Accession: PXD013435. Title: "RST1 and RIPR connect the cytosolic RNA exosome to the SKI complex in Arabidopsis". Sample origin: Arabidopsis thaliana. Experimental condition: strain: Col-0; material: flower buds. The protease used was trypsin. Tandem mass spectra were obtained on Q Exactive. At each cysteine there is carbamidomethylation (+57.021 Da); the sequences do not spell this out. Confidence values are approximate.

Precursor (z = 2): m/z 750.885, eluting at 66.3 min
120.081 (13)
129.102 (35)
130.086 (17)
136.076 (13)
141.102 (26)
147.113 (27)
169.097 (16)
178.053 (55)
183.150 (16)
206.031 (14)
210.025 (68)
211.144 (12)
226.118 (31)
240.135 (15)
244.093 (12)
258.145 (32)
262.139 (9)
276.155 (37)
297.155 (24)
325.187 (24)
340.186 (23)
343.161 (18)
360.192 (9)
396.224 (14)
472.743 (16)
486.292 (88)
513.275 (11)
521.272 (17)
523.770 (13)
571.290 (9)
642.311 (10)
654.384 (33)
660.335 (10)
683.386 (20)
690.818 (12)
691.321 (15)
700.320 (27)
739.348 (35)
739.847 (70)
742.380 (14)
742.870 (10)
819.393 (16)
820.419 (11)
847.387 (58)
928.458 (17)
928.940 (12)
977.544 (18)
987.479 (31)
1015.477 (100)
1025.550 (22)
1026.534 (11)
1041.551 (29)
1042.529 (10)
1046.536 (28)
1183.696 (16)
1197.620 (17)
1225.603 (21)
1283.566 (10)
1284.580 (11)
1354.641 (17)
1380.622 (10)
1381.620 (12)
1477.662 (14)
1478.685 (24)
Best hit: CKVN(-17.03)SGAFPAPIEK
P(correct): 0.30
Competing matches: another sequence or form (0.70)
Observed mass: 1499.755 Da
Assignments: 120.081 imm. F; 129.102 y1-H2O; 130.086 y1-NH3; 147.113 y1; 258.145 y2-H2O; 276.155 y2; 325.187 int(KVN(-17.03)); 340.186 int(PIE); 486.292 y4; 654.384 y6; 700.320 b7; 847.387 b8; 1015.477 b10; 1225.603 b12; 1354.641 b13